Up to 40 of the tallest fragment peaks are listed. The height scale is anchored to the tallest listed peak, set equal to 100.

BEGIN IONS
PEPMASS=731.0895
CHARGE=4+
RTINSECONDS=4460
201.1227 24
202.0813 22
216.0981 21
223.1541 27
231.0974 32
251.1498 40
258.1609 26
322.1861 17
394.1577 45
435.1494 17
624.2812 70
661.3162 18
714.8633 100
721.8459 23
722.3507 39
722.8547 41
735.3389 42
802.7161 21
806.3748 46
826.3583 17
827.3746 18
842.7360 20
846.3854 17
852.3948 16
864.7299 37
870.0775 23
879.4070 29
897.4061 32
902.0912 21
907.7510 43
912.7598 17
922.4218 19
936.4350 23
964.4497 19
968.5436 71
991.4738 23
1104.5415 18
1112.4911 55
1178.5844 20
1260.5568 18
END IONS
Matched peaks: no assignments
First choice: unknown
Measured neutral mass: 2920.329 Da

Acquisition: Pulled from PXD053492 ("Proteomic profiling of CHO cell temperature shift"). This sample is of Cricetulus griseus origin. Digestion enzyme: trypsin. Instrument and fragmentation method: Orbitrap Eclipse, HCD.